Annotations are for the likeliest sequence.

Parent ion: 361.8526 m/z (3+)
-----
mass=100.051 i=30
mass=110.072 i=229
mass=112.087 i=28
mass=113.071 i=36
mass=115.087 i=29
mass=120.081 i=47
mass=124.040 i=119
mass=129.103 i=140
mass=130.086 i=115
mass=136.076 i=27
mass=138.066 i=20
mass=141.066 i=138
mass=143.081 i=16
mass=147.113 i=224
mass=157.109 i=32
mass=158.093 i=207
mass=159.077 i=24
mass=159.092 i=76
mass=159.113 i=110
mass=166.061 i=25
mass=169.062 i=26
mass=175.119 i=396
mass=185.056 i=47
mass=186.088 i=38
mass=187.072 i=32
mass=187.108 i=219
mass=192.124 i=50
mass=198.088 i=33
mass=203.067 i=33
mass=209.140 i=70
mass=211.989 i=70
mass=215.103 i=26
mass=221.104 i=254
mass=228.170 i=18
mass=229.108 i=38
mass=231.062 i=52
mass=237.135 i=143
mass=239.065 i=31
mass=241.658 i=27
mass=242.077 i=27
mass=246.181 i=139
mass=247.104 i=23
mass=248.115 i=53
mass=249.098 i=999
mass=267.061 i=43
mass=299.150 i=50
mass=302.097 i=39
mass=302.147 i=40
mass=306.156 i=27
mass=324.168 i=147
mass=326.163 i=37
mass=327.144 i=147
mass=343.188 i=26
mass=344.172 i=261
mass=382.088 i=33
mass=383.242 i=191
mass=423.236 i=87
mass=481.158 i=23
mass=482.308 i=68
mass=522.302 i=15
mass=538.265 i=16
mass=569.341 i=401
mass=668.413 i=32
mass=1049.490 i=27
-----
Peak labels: y1 at 147.113 | y2 at 246.181 | y3 at 383.242 | y3++ at 192.124 | y4 at 482.308 | y4++ at 241.658 | y5 at 569.341 | y6 at 668.413 | b2 at 186.088 | y1-H2O at 129.103 | y1-NH3 at 130.086 | y2-H2O at 228.170 | b2-NH3 at 169.062 | a2 at 158.093 | int ADD at 302.097 | int SVH-H2O at 306.156 | int SVH at 324.168 | int VSVH at 423.236 | imm(H) at 110.072
Best match: NADDVSVHVK - 99%
Modifications: none | Formula: C45H74N14O17 | Measured neutral mass: 1082.536 Da

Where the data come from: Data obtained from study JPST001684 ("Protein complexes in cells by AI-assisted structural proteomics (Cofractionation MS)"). Material from Bacillus subtilis subsp. subtilis str. 168 was analysed. Conditions of this sample: strain: 168. Proteins were cut into peptides with trypsin. MS instrument: Q Exactive.